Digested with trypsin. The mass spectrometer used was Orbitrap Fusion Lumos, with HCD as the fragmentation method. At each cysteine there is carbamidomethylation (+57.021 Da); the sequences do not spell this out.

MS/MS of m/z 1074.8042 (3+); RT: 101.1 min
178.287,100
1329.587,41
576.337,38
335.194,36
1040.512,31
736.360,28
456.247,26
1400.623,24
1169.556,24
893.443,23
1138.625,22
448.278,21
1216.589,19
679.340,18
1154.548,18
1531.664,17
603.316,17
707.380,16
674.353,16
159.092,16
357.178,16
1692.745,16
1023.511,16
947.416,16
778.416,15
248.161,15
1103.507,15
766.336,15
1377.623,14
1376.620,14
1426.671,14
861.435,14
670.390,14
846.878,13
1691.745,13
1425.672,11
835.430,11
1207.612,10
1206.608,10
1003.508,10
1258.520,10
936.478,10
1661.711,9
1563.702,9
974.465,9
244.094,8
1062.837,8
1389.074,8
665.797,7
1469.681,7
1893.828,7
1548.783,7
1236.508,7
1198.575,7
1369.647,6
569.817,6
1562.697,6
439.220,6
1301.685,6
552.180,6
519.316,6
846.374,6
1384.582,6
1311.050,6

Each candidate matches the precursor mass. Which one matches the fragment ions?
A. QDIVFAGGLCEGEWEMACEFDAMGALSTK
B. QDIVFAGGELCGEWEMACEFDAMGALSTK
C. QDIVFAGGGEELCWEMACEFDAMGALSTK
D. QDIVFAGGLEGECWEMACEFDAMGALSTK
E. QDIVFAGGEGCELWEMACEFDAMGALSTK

Answer: C (QDIVFAGGGEELCWEMACEFDAMGALSTK).

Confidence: 98%
Ions assigned: 244.094 b2; 248.161 y2; 335.194 y3; 357.178 b3; 439.220 b4-NH3; 448.278 y4; 456.247 b4; 519.316 y5; 552.180 internal CEFD; 576.337 y6; 603.316 b5; 674.353 b6; 707.380 y7; 766.336 y14++; 778.416 y8; 893.443 y9; 974.465 b10; 1040.512 y10; 1103.507 b11; 1169.556 y11; 1198.575 b12-H2O; 1216.589 b12; 1329.587 y12; 1376.620 b13; 1377.623 b13 M+1; 1400.623 y13; 1531.664 y14; 1562.697 b14; 1563.702 b14 M+1; 1691.745 b15; 1692.745 b15 M+1; 1893.828 b17